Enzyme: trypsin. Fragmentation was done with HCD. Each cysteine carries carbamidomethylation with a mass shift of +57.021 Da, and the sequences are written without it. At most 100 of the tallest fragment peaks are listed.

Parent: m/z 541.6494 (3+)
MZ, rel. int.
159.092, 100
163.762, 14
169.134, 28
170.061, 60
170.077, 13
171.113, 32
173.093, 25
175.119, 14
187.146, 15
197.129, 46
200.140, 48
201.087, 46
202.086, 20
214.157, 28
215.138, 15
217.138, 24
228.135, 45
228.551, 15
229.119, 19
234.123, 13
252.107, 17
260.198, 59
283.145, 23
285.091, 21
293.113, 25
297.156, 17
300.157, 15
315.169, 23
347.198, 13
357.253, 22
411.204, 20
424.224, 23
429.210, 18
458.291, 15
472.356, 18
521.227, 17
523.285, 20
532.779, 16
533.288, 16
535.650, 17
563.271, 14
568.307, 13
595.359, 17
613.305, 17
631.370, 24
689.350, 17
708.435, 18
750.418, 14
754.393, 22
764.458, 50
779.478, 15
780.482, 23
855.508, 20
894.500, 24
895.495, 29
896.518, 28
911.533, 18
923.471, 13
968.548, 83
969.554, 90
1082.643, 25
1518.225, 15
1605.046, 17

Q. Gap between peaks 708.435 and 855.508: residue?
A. For a gap of 147.073, the match is phenylalanine (F), with residue mass 147.068.

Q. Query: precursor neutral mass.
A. 1621.926 Da [(m/z − 1.00728) × 3].

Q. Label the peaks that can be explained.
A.
969.55  y8
260.20  y2
214.16  a2
1082.64  y9
424.22  b4-H2O
357.25  y3
523.29  b5-H2O
855.51  y7
708.44  y6
595.36  y5
535.65  p-H2O+++
300.16  int. AEV
458.29  y4
750.42  b7-H2O

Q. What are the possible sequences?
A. QLAEVINFLHTPIK [99%]

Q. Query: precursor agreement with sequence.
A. Referenced to the computed m/z of 541.6470, the error is +4.4 ppm.

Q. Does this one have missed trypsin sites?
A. Zero missed sites.